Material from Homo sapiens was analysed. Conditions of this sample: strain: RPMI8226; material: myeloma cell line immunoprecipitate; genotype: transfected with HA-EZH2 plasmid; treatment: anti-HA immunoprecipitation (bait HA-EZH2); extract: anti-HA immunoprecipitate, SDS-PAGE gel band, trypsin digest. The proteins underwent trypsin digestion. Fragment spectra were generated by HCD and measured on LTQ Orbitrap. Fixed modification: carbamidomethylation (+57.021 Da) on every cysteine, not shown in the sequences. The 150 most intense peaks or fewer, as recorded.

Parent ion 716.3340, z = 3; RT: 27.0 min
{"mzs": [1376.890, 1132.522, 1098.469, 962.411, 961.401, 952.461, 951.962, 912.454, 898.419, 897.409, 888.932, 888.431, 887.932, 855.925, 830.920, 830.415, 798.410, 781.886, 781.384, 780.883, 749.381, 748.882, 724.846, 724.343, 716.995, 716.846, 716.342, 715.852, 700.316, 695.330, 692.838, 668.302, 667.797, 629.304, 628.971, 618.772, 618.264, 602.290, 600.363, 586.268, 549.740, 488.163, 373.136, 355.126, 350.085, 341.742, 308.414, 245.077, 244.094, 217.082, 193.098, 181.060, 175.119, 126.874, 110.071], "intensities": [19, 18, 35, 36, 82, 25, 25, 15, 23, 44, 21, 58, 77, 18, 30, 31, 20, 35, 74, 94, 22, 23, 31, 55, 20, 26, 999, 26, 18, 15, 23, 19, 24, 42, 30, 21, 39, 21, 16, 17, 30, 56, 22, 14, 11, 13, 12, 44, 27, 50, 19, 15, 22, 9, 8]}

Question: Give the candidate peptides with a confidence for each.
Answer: DEQDVLLVHHPDM[+15.9949]PENSR
Est. probability: 99%
Next best: none in contention

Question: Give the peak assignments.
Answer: 175.119 -> y1, 602.290 -> y5, 961.401 -> y8, 1098.469 -> y9, 549.740 -> y9²⁺, 618.264 -> y10²⁺, 667.797 -> y11²⁺, 724.343 -> y12²⁺, 780.883 -> y13²⁺, 830.415 -> y14²⁺, 887.932 -> y15²⁺, 951.962 -> y16²⁺, 245.077 -> b2, 373.136 -> b3, 488.163 -> b4, 700.316 -> b6, 897.409 -> y8-CH4SO, 586.268 -> y10-CH4SO²⁺, 748.882 -> y13-CH4SO²⁺, 355.126 -> b3-H2O, 217.082 -> a2, 244.094 -> QD internal, 110.071 -> imm(H), 668.302 -> y11²⁺ 13C, 724.846 -> y12²⁺ 13C, 749.381 -> y13-CH4SO²⁺ 13C, 781.384 -> y13²⁺ 13C, 781.886 -> y13²⁺ 13C2, 830.920 -> y14²⁺ 13C, 888.431 -> y15²⁺ 13C, 888.932 -> y15²⁺ 13C2, 898.419 -> y8-CH4SO 13C, 952.461 -> y16²⁺ 13C, 962.411 -> y8 13C

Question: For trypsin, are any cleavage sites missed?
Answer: Zero missed sites.

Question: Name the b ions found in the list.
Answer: b2, b3, b4 and b6.